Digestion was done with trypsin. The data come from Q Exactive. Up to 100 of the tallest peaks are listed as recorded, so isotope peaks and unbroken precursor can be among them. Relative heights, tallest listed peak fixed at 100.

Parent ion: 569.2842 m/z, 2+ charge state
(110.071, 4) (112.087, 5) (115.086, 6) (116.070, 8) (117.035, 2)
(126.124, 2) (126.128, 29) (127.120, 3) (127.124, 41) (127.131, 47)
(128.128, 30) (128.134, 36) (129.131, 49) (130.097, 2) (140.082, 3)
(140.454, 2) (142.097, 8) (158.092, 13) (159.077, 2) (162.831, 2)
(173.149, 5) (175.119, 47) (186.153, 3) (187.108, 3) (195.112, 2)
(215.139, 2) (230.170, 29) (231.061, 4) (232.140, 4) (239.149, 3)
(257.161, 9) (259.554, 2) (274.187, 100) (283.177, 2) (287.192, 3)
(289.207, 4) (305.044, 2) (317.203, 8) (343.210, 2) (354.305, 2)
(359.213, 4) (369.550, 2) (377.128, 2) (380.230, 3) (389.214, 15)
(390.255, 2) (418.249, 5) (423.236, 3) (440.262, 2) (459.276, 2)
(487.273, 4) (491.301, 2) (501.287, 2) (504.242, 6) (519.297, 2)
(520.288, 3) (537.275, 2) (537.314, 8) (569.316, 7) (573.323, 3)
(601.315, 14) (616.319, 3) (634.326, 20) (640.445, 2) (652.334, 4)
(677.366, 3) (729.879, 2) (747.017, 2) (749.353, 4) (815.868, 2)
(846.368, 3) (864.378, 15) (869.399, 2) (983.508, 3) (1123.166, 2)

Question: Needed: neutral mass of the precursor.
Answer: Multiplying (m/z − 1.00728) by 2 gives a neutral mass of 1136.554 Da.

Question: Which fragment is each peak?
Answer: 175.119: y1, 274.187: y2, 389.214: y3, 504.242: y4, 317.203: b1, 418.249: b2, 519.297: b3, 634.326: b4, 749.353: b5, 864.378: b6, 158.092: y1-NH3, 257.161: y2-NH3, 501.287: b3-H2O, 616.319: b4-H2O, 846.368: b6-H2O, 289.207: a1, 390.255: a2, 491.301: a3, 231.061: DN(deam) internal, 112.087: immonium R-NH3, 230.170: whole tag, 126.124: reporter, 126.128: reporter, 127.120: reporter, 127.124: reporter, 127.131: reporter, 128.128: reporter, 128.134: reporter, 129.131: reporter

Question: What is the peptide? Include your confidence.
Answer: (tmt)-STTDN(deam)DVR (confidence 99%)